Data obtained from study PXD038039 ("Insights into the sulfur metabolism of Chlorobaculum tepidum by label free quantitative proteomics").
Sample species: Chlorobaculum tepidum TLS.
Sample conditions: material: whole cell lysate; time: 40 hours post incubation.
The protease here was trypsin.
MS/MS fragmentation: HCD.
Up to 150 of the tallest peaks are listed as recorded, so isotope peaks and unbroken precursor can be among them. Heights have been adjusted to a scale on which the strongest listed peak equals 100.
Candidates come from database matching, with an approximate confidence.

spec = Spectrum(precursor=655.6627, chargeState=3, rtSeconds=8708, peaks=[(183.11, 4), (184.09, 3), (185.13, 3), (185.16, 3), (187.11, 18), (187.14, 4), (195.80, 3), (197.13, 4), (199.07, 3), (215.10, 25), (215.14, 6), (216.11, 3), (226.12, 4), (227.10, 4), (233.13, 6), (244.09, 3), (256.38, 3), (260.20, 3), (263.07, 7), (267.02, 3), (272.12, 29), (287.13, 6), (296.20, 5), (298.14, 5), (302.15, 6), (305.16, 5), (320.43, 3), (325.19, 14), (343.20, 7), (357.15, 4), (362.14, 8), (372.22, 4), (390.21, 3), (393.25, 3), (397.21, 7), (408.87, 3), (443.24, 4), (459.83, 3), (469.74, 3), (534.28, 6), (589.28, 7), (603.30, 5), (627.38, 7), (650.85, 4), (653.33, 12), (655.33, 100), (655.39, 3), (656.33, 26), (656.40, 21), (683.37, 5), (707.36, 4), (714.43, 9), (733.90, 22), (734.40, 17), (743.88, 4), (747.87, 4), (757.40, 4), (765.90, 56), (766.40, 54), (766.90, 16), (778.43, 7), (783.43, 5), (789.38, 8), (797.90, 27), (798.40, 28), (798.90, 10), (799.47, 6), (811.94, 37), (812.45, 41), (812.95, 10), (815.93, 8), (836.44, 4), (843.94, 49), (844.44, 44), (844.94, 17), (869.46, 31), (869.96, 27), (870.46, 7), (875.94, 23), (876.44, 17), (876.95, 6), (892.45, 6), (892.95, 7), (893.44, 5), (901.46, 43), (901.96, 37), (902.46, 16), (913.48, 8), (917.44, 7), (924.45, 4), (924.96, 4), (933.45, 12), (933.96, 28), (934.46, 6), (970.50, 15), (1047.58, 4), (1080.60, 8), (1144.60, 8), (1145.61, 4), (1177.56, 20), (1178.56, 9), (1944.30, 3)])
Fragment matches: 603.30 (y4); 302.15 (y4++); 789.38 (y5 +W); 917.44 (y6 +Q); 1177.56 (y8 +PY); 589.28 (y8++); 263.07 (b2 +M[Oxidation]D); 362.14 (b3 +V); 199.07 (b2-CH4SO); 298.14 (b3-CH4SO); 1178.56 (y8 13C)
Possible sequences:
1. M[Oxidation]DVIVTLPYQWYQHR (90%)
Mods: oxidation on M1; Elemental formula: C91H133N23O24S; Calculated mass: 1963.9615 Da; Mass error: +2.4 ppm; Bonds covered: 6 of 14; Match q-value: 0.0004; Protein match: Transporter (CT0395, Q8KFD2); Organism: Chlorobaculum tepidum; Precursor neutral mass: 1963.966 Da; Residues the ladder does not order: M1-D2, I4-L7, P8-Y9, Y12-R15